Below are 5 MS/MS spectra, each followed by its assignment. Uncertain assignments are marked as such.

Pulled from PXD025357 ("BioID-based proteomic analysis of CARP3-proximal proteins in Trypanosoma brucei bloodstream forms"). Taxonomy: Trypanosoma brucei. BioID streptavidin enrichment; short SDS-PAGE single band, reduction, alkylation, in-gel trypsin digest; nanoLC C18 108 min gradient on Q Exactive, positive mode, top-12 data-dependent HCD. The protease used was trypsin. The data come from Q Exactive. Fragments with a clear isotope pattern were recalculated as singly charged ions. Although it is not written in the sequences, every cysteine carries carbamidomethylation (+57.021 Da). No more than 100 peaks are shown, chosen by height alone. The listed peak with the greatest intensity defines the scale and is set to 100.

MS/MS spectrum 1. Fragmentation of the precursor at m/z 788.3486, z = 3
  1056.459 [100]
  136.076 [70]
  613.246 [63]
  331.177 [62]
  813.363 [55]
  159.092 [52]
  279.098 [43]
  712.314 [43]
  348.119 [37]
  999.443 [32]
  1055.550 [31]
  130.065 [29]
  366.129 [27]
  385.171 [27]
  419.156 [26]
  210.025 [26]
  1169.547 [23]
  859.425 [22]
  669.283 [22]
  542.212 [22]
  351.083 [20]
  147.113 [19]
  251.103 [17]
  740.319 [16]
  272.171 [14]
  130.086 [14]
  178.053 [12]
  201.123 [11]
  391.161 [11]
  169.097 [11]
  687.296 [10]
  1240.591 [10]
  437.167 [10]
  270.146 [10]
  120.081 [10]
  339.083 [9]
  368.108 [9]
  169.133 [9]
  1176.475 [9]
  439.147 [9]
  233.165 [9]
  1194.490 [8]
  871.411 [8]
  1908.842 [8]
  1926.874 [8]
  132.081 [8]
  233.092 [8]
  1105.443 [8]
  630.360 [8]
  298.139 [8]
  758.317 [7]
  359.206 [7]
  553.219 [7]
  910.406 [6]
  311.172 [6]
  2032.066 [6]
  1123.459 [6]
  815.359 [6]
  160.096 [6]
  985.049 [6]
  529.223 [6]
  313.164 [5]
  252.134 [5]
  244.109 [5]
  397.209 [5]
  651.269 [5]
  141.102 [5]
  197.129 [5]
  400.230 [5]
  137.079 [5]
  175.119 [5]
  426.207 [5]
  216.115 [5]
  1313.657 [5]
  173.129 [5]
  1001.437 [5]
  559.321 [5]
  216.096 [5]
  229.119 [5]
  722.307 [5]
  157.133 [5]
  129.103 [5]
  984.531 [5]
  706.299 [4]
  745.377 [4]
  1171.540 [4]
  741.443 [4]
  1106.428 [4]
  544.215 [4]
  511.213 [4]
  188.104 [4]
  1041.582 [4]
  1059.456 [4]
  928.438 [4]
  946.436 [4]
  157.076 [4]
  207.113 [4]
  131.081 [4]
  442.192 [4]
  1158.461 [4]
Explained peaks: none
Candidate peptides: unassigned
Observed mass: 2362.024 Da

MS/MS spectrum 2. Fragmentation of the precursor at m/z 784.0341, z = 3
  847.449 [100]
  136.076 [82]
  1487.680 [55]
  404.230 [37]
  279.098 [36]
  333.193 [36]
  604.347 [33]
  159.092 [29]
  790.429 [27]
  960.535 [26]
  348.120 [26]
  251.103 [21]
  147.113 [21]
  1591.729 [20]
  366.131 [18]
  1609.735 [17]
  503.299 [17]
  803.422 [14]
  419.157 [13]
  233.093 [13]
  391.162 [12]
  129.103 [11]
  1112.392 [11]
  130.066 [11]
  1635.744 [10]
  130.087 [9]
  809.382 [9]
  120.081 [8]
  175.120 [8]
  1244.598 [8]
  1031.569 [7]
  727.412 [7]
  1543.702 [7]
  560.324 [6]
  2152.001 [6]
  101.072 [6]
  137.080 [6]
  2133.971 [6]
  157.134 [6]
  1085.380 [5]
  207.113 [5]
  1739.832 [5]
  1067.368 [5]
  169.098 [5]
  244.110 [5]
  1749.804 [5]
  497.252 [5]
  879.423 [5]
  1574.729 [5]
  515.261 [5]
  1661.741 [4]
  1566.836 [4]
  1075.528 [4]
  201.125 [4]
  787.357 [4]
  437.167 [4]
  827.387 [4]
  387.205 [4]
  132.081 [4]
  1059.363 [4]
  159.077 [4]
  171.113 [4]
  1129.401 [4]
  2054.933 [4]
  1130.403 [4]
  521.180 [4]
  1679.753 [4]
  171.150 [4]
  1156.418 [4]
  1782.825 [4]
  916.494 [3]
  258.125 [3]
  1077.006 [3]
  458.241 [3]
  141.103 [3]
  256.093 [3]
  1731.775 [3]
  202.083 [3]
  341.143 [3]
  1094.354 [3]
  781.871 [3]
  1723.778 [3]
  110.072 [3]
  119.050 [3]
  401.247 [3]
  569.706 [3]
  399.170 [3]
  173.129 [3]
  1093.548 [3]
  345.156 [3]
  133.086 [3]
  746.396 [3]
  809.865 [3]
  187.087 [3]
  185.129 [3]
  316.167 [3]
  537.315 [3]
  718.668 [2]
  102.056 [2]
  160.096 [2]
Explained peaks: none
Candidate peptides: unassigned
Observed mass: 2349.080 Da

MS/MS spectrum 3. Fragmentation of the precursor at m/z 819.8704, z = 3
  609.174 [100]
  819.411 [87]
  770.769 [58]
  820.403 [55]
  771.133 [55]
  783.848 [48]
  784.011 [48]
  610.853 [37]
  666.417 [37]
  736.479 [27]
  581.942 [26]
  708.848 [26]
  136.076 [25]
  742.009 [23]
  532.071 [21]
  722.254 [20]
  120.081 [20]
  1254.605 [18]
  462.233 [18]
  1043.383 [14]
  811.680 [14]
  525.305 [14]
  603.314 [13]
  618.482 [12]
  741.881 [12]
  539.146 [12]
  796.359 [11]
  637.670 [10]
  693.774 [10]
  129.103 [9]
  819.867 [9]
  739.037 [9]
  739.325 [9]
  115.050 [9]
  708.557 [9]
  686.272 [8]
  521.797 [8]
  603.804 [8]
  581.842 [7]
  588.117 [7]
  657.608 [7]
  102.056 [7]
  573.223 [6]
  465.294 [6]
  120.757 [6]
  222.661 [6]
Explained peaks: none
Candidate peptides: not identified
Observed mass: 2456.589 Da

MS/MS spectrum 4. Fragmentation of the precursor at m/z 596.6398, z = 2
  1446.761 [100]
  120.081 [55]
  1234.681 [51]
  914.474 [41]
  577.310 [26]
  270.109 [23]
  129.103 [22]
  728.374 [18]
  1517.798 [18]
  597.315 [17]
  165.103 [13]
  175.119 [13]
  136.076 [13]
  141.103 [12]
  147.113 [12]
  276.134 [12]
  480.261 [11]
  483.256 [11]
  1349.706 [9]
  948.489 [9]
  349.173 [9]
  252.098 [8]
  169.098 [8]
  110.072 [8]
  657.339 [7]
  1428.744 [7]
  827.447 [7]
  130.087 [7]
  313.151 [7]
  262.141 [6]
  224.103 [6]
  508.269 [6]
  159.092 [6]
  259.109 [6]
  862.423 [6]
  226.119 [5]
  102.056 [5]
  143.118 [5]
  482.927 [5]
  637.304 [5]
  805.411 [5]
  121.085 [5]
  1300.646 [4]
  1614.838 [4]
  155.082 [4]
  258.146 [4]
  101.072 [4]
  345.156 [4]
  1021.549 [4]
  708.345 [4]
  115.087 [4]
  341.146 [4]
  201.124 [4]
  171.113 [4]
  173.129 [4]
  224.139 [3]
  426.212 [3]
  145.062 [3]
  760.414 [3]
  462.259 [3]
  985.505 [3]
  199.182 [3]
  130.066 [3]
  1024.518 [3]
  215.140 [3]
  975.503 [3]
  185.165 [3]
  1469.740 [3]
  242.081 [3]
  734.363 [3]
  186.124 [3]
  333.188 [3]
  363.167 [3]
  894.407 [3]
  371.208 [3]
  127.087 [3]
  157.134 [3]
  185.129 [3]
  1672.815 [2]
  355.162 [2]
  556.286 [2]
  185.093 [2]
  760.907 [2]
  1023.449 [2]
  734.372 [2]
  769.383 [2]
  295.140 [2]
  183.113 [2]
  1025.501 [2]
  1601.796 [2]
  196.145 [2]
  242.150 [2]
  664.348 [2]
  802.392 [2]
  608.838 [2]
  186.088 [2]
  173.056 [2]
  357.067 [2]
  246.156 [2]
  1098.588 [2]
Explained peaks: none
Candidate peptides: no confident match
Observed mass: 1191.265 Da

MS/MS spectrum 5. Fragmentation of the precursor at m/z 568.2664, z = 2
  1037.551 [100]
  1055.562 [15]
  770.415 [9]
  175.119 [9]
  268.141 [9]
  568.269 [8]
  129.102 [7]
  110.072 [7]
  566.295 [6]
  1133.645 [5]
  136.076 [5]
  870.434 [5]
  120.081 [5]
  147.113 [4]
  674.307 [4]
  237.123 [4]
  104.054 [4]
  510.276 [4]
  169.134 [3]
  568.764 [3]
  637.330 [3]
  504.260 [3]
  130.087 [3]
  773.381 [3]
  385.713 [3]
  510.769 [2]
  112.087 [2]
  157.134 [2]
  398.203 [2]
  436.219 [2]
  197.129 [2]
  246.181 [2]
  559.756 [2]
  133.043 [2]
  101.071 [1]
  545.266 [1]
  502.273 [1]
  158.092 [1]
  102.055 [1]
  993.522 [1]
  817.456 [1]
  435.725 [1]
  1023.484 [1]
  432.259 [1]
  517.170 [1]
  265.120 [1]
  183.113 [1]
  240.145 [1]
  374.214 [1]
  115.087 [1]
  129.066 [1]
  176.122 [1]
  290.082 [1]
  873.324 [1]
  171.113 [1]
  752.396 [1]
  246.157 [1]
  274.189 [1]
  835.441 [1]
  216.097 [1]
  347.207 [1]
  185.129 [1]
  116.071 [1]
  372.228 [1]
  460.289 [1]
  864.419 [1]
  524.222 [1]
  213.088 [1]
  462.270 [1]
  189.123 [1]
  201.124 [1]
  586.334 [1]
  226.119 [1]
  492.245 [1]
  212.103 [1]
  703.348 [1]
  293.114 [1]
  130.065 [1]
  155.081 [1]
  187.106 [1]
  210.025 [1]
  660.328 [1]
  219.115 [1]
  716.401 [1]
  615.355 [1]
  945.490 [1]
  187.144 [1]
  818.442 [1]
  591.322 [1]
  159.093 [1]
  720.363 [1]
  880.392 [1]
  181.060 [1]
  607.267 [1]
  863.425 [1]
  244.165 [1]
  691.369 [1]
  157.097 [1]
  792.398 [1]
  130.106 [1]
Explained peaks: none
Candidate peptides: unassigned
Observed mass: 1134.518 Da